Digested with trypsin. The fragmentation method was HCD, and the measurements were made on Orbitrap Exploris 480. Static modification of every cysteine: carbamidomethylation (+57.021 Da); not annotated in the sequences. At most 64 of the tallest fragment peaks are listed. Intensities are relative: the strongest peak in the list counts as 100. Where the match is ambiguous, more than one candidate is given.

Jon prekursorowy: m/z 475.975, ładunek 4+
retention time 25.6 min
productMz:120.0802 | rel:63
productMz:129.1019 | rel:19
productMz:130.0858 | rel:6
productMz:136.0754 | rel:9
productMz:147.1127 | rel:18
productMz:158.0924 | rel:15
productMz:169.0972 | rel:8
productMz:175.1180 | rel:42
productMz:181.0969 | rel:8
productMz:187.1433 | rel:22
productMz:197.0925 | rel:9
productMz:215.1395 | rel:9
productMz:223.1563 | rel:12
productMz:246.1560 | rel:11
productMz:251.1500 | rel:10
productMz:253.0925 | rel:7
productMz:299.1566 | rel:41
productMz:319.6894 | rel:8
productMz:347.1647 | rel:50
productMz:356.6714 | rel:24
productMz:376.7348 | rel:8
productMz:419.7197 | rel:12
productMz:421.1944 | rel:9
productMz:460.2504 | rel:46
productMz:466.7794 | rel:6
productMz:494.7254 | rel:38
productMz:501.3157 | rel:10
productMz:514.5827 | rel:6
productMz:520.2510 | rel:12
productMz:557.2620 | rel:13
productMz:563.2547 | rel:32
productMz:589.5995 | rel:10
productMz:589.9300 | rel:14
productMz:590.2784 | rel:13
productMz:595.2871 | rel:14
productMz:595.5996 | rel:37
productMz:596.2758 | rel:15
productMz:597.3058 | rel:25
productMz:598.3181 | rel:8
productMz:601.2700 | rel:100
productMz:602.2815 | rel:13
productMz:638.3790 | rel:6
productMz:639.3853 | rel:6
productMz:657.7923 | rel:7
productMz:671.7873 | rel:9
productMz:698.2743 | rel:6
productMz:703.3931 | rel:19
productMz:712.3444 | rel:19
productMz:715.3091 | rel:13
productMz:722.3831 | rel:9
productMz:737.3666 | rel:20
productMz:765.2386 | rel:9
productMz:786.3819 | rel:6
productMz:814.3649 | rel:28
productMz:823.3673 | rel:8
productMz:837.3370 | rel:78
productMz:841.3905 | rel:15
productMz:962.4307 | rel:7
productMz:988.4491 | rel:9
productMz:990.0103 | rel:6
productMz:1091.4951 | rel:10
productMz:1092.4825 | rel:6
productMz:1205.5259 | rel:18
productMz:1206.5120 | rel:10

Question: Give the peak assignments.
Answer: 175.1180 y1, 347.1647 y3, 460.2504 y4, 597.3058 y5, 299.1566 y5++, 712.3444 y6, 356.6714 y6++, 841.3905 y7, 421.1944 y7++, 988.4491 y8, 494.7254 y8++, 520.2510 y13+++, 563.2547 y14+++, 601.2700 y15+++, 814.3649 b7, 595.2871 b10++, 158.0924 y1-NH3, 823.3673 y7-H2O, 197.0925 b2-NH3, 223.1563 int(HI-CO), 251.1500 int(HI), 253.0925 int(DH), 120.0802 immonium F

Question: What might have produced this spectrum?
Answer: VNEERDAVFEDHIGDR - almost certain, 99%

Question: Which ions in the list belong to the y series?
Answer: y1, y3, y4, y5, y6, y7, y8, y13, y14 and y15.

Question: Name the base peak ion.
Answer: mz=601.2700; ion=y15+++; description=the last 15 residues (NEERDAVFEDHIGDR), charge 3+

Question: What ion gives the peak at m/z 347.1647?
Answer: The signal at m/z 347.1647 corresponds to y3, namely the last 3 residues (GDR), charge 1+.